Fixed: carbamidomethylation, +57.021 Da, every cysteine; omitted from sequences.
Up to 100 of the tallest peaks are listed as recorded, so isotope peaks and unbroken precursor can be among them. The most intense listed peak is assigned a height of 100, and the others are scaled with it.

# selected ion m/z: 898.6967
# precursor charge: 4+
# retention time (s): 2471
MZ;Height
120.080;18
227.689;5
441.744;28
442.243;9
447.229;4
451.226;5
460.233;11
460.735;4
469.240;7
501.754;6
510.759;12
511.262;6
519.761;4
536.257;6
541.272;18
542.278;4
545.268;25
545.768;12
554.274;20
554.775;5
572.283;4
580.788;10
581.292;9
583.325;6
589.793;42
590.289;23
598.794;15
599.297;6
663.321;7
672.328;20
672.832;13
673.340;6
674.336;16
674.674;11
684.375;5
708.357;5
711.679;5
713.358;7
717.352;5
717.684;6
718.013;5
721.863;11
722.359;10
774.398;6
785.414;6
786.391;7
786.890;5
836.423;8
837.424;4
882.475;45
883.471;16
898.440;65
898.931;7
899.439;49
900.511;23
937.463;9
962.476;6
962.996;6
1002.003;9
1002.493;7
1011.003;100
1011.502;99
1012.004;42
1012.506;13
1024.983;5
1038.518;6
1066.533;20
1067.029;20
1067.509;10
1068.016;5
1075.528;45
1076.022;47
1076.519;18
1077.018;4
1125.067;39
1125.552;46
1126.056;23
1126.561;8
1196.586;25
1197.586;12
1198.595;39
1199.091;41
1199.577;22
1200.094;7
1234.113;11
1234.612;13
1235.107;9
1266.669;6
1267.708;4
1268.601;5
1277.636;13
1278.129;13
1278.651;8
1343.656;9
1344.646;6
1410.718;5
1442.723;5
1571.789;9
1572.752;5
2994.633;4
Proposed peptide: DTRPAPPTTTSAFVEPSTTSHGSPSSIPTTHISAR [almost certain]
Modifications: none | Elemental formula: C153H243N45O55 | Bond coverage: 17 of 34 | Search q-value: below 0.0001 | Protein's organism: Homo sapiens | Precursor neutral mass: 3590.758 Da
Labelled peaks: 120.08 [immonium F]; 441.74 [y8 2+]; 442.24 [y8 2+ M+1]; 460.23 [b9-H2O 2+]; 460.74 [b9-H2O 2+ M+1]; 469.24 [b9 2+]; 510.76 [b10-H2O 2+]; 511.26 [b10-H2O 2+ M+1]; 519.76 [b10 2+]; 541.27 [b5]; 542.28 [b5 M+1]; 554.27 [b11-H2O 2+]; 554.78 [b11-H2O 2+ M+1]; 583.33 [y5]; 589.79 [b12-H2O 2+]; 590.29 [b12-H2O 2+ M+1]; 598.79 [b12 2+]; 599.30 [b12 2+ M+1]; 663.32 [b13-H2O 2+]; 672.33 [b13 2+]; 672.83 [b13 2+ M+1]; 674.34 [y20 3+]; 674.67 [y20 3+ M+1]; 684.38 [y6]; 713.36 [b14-NH3 2+]; 717.35 [y21 3+]; 717.68 [y21 3+ M+1]; 718.01 [y21 3+ M+2]; 721.86 [b14 2+]; 722.36 [b14 2+ M+1]; 774.40 [y15 2+]; 785.41 [y7]; 786.39 [b15 2+]; 786.89 [b15 2+ M+1]; 836.42 [b8]; 837.42 [b8 M+1]; 882.48 [y8]; 883.47 [y8 M+1]; 937.46 [b9]; 962.48 [y19 2+]; 1002.00 [y20-H2O 2+]; 1002.49 [y20-NH3 2+]; 1011.00 [y20 2+]; 1011.50 [y20 2+ M+1]; 1012.00 [y20 2+ M+2]; 1012.51 [y20 2+ M+3]; 1038.52 [b10]; 1066.53 [y21-H2O 2+]; 1067.03 [y21-H2O 2+ M+1]; 1075.53 [y21 2+]; 1076.02 [y21 2+ M+1]; 1076.52 [y21 2+ M+2]; 1077.02 [y21 2+ M+3]; 1125.07 [y22 2+]; 1125.55 [b11]; 1126.56 [b11 M+1]; 1196.59 [b12]; 1197.59 [b12 M+1]; 1198.60 [y23 2+]; 1199.09 [y23 2+ M+1]; 1234.11 [y24 2+]; 1234.61 [y24 2+ M+1]; 1235.11 [y24 2+ M+2]; 1266.67 [y12]; 1268.60 [y25-H2O 2+]; 1277.64 [y25 2+]; 1278.13 [y25 2+ M+1]; 1343.66 [b13]; 1410.72 [y14]; 1442.72 [b14]

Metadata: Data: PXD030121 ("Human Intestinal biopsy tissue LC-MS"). The specimen is from Homo sapiens. Sample conditions: material: colon biopsy tissue; clinical group: severe ulcerative colitis; treatment: none (no infliximab history). enzyme=trypsin. Note that the data were acquired on Orbitrap Exploris 480 with HCD fragmentation.